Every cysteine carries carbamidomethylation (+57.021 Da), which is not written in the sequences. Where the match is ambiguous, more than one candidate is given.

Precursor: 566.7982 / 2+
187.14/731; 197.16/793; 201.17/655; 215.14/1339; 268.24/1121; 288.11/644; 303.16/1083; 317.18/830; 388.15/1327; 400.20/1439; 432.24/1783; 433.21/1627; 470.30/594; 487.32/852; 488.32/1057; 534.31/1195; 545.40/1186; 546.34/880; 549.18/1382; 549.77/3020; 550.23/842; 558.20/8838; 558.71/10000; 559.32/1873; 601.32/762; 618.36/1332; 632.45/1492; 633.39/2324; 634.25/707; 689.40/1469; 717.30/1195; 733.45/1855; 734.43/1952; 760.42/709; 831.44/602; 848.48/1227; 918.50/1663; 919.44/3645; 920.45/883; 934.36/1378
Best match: LTANTSIEQR
Probability: 0.99
Formula: C46H81N15O18 | Theoretical neutral mass: 1131.5884 Da | Precursor mass error: -5.8 ppm | Bond coverage: 6 of 9 | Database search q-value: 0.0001 | Species: Prymnesium parvum | Measured neutral mass: 1131.582 Da | Order not shown by the fragments: L1-T2, A3-N4, Q9-R10
Fragment ions: {"prec-NH3(2+)": 558.71, "prec-H2O(2+)": 558.20, "y6": 733.45, "y3": 432.24, "y8": 918.50, "y5": 632.45, "b4": 400.20, "b2": 215.14, "y4": 545.40, "b3-H2O": 268.24, "y2": 303.16, "b2-H2O": 197.16, "a2": 187.14}

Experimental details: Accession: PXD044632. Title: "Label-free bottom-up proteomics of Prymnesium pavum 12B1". Derived from Prymnesium parvum. Recorded for this sample: strain: 12B1; material: lyophilized cell pellet; extract: tryptic peptides (urea/SDS lysate). The protease here was trypsin. For these measurements the instrument was Orbitrap Fusion and fragmentation was done by CID. Fragment masses are of low resolution, good to about 0.5 m/z.